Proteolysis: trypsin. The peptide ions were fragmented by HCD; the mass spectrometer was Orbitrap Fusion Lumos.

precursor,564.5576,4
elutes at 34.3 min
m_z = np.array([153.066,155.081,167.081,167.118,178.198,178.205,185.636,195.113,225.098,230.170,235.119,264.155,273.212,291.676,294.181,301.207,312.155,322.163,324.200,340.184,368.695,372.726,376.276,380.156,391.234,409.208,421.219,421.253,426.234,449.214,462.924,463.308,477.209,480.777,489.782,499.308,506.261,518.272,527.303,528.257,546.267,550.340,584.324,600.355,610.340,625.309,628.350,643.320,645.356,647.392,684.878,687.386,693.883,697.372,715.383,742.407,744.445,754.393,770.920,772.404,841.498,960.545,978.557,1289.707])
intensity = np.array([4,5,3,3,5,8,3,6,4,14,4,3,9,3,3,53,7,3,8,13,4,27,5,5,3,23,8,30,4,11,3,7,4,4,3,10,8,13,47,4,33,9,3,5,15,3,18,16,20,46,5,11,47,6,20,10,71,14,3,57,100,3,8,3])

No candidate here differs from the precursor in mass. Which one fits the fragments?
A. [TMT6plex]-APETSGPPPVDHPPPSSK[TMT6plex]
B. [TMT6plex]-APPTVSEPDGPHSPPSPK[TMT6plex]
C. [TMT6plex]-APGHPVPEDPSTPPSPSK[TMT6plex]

Answer: A

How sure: 99%
Fragment matches:
  841.498 y6
  744.445 y5
  772.404 b6
  301.207 b1
  693.883 y11^2
  527.303 b3
  647.392 y4
  546.267 int PPVDH
  421.253 y6^2
  372.726 y5^2
  409.208 int PPVD
  715.383 b5
  645.356 y10^2
  628.350 b4
  643.320 int PPPVDH
  610.340 b4-H2O
  754.393 b6-H2O
  230.170 tag ion
  687.386 a5
  449.214 int PVDH
  499.308 a3
  742.407 y12^2
  550.340 y3
  273.212 a1
  506.261 int PPPVD
  978.557 y7
  324.200 y4^2
  312.155 int PVD
  463.308 y2
  697.372 b5-H2O
  195.113 int PP
  376.276 y1
  155.081 int GP
  684.878 y11-H2O^2
  600.355 a4
  235.119 int HP
  480.777 y7-H2O^2
  294.181 int PPV
  489.782 y7^2
  770.920 y13^2
  462.924 y11^3
  167.118 int PP-CO
  1289.707 y10
  391.234 int PPPV
  960.545 y7-H2O